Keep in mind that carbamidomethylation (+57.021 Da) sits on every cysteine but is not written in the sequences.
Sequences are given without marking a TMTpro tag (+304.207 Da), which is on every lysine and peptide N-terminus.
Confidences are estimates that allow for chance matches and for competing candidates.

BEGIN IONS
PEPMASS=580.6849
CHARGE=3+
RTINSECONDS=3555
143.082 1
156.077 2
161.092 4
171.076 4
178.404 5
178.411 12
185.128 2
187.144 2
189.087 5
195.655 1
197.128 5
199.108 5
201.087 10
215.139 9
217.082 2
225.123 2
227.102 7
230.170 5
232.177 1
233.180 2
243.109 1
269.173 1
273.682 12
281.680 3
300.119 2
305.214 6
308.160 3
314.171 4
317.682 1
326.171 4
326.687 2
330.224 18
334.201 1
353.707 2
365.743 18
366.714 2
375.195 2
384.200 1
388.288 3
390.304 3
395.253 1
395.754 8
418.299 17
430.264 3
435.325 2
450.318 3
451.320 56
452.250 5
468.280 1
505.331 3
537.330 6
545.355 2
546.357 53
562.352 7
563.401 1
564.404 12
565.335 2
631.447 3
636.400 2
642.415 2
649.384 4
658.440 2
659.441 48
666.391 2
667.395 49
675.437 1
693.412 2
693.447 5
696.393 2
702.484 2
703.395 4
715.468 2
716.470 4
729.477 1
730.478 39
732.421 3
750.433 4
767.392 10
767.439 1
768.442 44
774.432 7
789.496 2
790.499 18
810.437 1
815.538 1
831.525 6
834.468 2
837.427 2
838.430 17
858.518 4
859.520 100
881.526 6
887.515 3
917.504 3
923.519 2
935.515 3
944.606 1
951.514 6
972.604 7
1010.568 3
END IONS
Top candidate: IQLAEITSEK
How sure: 0.99
Mods: only the fixed ones; Formula: C65[13C]14H136N14[15N]4O24; Calculated monoisotopic mass: 1739.0326 Da; Matched intensity: 65%; Bonds covered: 8 of 9; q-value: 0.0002; Source protein: GRIP and coiled-coil domain-containing protein 2 (GCC2, Q8IWJ2); Residues: 1265-1274; Neutral mass: 1739.033 Da
Labelled peaks: 161.092 (int. TS-28), 171.076 (int. TS-18), 185.128 (int. LA), 187.144 (int. IT-28), 189.087 (int. TS), 197.128 (int. IT-18), 201.087 (int. AE), 215.139 (int. IT), 217.082 (int. SE), 281.680 (y2-18^2), 305.214 (cleaved tag), 314.171 (int. LAE), 334.201 (y3^2), 390.304 (a1), 418.299 (b1), 451.320 (y1), 546.357 (b2), 562.352 (y2-18), 631.447 (a3), 642.415 (b3-17), 649.384 (y3-18), 659.441 (b3), 667.395 (y3), 702.484 (a4), 730.478 (b4), 750.433 (y4-18), 768.442 (y4), 831.525 (a5), 859.520 (b5), 881.526 (y5), 944.606 (a6), 972.604 (b6), 1010.568 (y6)

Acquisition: The sample was obtained from Homo sapiens. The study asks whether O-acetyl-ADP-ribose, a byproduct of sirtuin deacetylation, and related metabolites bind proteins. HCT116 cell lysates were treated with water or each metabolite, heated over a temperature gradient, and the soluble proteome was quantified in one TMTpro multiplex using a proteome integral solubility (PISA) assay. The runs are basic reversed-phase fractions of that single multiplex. Recorded for this sample: strain: HCT116; material: cell lysate; extract: soluble fraction after 48-58 °C heat gradient; multiplexed treatments: water control, O-acetyl-ADP-ribose, ADP-ribose, nicotinamide, NAD, AMP (1 mM each). Proteins were digested with trypsin. Setup: Orbitrap Fusion Lumos, HCD.